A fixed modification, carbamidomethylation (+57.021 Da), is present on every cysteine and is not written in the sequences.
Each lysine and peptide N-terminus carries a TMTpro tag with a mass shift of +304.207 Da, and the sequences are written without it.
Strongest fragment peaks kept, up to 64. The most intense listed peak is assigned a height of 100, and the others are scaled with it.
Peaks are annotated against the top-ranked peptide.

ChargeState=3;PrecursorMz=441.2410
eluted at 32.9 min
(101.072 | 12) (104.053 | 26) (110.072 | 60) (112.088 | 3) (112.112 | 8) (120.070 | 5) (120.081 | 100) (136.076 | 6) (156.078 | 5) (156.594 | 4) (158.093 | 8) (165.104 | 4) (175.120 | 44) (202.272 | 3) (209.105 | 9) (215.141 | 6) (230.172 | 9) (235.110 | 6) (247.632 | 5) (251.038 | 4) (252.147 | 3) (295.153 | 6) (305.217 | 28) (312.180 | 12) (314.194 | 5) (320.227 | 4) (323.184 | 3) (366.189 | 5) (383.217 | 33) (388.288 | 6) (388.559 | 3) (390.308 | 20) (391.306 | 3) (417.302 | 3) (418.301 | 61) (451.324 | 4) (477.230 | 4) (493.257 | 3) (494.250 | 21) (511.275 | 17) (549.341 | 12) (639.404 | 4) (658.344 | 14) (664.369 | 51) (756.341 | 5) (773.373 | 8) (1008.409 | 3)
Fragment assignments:
175.120: y1 +R
312.180: y2 +H
156.594: y2^2+
383.217: y3 +A
511.275: y4 +Q
658.344: y5 +F
773.373: y6 +D
418.301: b1 +L
549.341: b2 +M
664.369: b3 +D
158.093: y1-NH3
295.153: y2-NH3
366.189: y3-NH3
494.250: y4-NH3
247.632: y4-NH3^2+
756.341: y6-NH3
390.308: a1
209.105: AH internal
101.072: immonium Q
104.053: immonium M
110.072: immonium H
112.088: immonium R-NH3
120.081: immonium F
305.217: intact tag
Rank 1: LMDFQAHR
Match confidence: almost certain, 99%
Modified residues: only the fixed ones; Elemental formula: C52[13C]7H93N15[15N]2O15S; Precursor mass error: +5.9 ppm; Share of listed intensity explained: 85%; Cleavages seen: 7 of 7; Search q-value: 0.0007; Protein match: Rho GTPase-activating protein 17 (Arhgap17, Q3UIA2); Residues: 502-509; Observed mass: 1320.701 Da

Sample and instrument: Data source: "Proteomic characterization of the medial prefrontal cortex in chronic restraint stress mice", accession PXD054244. The sample derives from Mus musculus. The proteins had been digested by trypsin. Acquisition instrument: Orbitrap Fusion Lumos.